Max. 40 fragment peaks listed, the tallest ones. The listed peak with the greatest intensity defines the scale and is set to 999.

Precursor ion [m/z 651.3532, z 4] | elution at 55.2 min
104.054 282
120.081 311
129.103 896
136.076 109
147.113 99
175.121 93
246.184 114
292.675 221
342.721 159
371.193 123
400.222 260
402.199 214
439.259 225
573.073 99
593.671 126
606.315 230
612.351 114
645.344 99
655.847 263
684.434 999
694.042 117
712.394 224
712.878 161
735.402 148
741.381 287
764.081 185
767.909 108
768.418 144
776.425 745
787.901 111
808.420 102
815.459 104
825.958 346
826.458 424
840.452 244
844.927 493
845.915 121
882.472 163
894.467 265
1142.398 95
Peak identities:
mz,ion
104.05,imm(M)
120.08,imm(F)
129.10,y1-H2O
147.11,y1
246.18,y2
342.72,y6++
371.19,b7++
402.20,b4
439.26,internal-PLEV
684.43,y6
735.40,y13-NH3++
741.38,b7
787.90,b14++
808.42,y14++
815.46,y7
840.45,b8
844.93,b15++
894.47,b16++
Sequences that fit:
- TGKDPLEVFEQAMKNVMPVLEVK (confidence 90%)
PTMs: none | Elemental formula: C116H192N28O35S2 | Theoretical neutral mass: 2601.3546 Da | Precursor mass error: +11.2 ppm | Explained intensity: 54% | Bonds covered: 10 of 22 | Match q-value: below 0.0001 | Protein match: Small ribosomal subunit protein uS7 (rpsG, A0A1M6LYQ8) | Protein positions: 54-76 | Neutral mass: 2601.384 Da

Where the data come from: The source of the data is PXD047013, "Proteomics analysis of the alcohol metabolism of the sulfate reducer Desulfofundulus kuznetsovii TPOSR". Organism: Desulfofundulus sp. TPOSR. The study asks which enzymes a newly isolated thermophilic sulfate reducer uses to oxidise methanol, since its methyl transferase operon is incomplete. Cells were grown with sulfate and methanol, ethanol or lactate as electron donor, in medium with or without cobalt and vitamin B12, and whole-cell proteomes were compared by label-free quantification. The sample: strain: TPOSR (DSM 110707); genome: GCF_011393055.1; material: cells; treatment: lactate (20 mM) as electron donor; time: mid-exponential phase. Protease: trypsin. The fragmentation method was HCD, and the measurements were made on Orbitrap Exploris 480.